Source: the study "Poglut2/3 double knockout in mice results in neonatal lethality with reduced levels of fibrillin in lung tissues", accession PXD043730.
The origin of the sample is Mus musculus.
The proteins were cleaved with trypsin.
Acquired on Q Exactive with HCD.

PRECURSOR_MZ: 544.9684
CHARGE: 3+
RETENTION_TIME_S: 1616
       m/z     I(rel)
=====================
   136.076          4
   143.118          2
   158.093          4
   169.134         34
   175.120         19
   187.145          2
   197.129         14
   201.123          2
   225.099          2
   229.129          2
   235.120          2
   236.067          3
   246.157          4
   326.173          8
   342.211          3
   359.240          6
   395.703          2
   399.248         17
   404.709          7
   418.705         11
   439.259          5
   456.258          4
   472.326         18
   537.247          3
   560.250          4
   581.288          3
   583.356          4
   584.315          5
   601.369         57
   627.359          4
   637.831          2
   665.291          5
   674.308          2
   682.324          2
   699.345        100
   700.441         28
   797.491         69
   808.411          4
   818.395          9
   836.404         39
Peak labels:
* 175.120 = y1 +R
* 246.157 = y2 +A
* 359.240 = y3 +L
* 472.326 = y4 +L
* 601.369 = y5 +E
* 700.441 = y6 +V
* 797.491 = y7 +P
* 399.248 = y7^2
* 456.258 = b3 +(+57.02)-RLE
* 584.315 = b5 +AG
* 699.345 = b6 +D
* 836.404 = b7 +H
* 418.705 = b7^2
* 581.288 = b10^2 +PVE
* 637.831 = b11^2 +L
* 158.093 = y1-NH3
* 229.129 = y2-NH3
* 342.211 = y3-NH3
* 583.356 = y5-H2O
* 682.324 = b6-NH3
* 818.395 = b7-H2O
* 808.411 = a7
* 169.134 = int(PV-CO)
* 197.129 = int(PV)
* 235.120 = int(HP)
* 326.173 = int(PVE)
* 439.259 = int(PVEL)
Plausible peptides: {"(+57.02)-RLEAGDHPVELLAR": "70%", "something else": "30%"}
Observed mass: 1631.883 Da